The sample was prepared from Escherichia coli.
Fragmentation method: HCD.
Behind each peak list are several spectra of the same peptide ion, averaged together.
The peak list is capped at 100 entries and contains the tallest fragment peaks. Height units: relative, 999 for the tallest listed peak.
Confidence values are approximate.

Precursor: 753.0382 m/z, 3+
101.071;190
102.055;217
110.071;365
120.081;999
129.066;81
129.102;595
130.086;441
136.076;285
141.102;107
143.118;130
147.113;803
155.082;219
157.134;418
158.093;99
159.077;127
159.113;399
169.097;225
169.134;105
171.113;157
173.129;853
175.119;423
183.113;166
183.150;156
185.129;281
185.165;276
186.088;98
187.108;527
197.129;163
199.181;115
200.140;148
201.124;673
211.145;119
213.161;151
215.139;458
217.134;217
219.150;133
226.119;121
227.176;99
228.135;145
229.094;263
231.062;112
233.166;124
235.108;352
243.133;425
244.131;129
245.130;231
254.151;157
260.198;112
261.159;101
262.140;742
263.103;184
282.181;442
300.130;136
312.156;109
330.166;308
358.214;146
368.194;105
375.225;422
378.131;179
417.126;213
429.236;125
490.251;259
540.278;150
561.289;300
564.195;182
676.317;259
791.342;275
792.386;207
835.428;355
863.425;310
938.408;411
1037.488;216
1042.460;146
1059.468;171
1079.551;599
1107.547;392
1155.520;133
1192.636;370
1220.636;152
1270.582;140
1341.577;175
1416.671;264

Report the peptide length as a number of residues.
The peptide is 21 residues long.

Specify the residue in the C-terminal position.
Lysine (K)

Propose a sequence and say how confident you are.
VSLELGGNAPFIVFDDADLDK, carrying a sodium ion in place of a proton (+21.982 Da) at an undetermined site - almost certain, 99%

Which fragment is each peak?
immonium F (120.081) | y1-H2O (129.102) | y1-NH3 (130.086) | y1 (147.113) | a2 (159.113) | b2-H2O (169.097) | b2 (187.108) | int LGG (228.135) | int GGN (229.094) | y2-H2O (244.131) | y2 (262.140) | b3-H2O (282.181) | int GGNA (300.130) | int PFI (358.214) | y3 (375.225) | int FDD (378.131) | int DDAD (417.126) | y4 (490.251) | y5 (561.289) | y6 (676.317) | y7 (791.342) | b8 (792.386) | a9 (835.428) | b9 (863.425) | y8 (938.408) | y9 (1037.488) | a11 (1079.551) | b11 (1107.547) | a12 (1192.636) | b12 (1220.636)